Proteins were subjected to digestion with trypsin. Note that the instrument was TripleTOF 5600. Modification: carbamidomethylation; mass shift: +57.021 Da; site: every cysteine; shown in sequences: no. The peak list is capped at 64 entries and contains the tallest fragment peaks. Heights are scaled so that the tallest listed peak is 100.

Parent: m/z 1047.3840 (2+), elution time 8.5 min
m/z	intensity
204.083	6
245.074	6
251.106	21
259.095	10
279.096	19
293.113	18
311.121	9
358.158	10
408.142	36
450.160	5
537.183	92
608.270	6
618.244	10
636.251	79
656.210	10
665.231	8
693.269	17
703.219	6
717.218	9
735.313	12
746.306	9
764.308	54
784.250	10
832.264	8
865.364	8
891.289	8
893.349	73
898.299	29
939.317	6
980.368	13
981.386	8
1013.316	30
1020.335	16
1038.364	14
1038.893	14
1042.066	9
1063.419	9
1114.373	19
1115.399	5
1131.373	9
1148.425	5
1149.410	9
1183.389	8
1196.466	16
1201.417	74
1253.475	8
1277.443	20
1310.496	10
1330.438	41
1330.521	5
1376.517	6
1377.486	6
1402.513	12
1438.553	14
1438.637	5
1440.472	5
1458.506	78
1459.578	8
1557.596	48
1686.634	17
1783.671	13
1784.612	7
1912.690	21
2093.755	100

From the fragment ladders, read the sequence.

With a charge of 2+, the precursor at m/z 1047.3840 amounts to 2092.753 Da as a neutral molecule.

y series | from C-terminus | start H2O + H+ (19.018):
y2 311.121: +292.103 = a gap that may be E + Y (this step gives no order)
y 656.210: +345.089 = residues not identified by this step
y 784.250: +128.040 = Q
y 898.299: +114.049 = maybe N, or G + G
y 1013.316: +115.017 = D
y 1114.373: +101.057 = T
y 1201.417: +87.044 = S
y 1458.506: +257.089 = a gap that may be C(+57.02) + P, or E + Q (this step gives no order)
y 1686.634: +228.128 = a gap that may be D + L/I, or E + V (this step gives no order)
MH+ minus the last y ion: 407.13 = residues not identified by this step

b ladder as read from the N-terminus, with a proton (1.007) as the base:
b2 279.096: +278.089 = a gap that may be D + Y, or M + M(+15.99) (this step gives no order)
b3 408.142: +129.046 = E
b4 537.183: +129.041 = E
b5 636.251: +99.068 = V
b6 693.269: +57.018 = G
b7 764.308: +71.039 = A
b8 893.349: +129.041 = E
b9 980.368: +87.019 = S
b 1253.475: +273.107 = a gap that may be C(+57.02) + L/I, or S + W (this step gives no order)
b 1310.496: +57.021 = G
b 1438.553: +128.057 = Q
b 1912.690: +474.137 = residues not identified by this step
The last b ion falls 163.06 short of MH+ minus water, which corresponds to Y

From b 1253.475, y 898.299 and the neutral mass: 57.01 = G
From b 1912.690, y 311.121 and the neutral mass: 129.04 = E

These singly charged ions give only part of the sequence: [gap 278.089]EEVGAESTDGGQ[gap 345.089]EY.

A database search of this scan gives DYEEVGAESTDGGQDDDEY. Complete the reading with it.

278.089 = DY (calculated 278.090)
345.089 = DDD (calculated 345.081)
Total: 2092.751 Da calculated, 2092.753 Da from the precursor.

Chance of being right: 0.99
Fragment ions:
- internal DE, 245.074
- a2, 251.106
- b2, 279.096
- y2-H2O, 293.113
- y2, 311.121
- internal EEV, 358.158
- b3, 408.142
- b4, 537.183
- b5-H2O, 618.244
- b5, 636.251
- y5, 656.210
- b6, 693.269
- b7-H2O, 746.306
- b7, 764.308
- y6, 784.250
- b8, 893.349
- y8, 898.299
- b9, 980.368
- y9, 1013.316
- precursor-H2O^2+, 1038.364
- b10-H2O, 1063.419
- y10, 1114.373
- y11-H2O, 1183.389
- b11, 1196.466
- y11, 1201.417
- b12, 1253.475
- b13, 1310.496
- y12, 1330.438
- b14, 1438.553
- y14, 1458.506
- y15, 1557.596
- y16, 1686.634
- b17, 1783.671
- b18, 1912.690
- precursor, 2093.755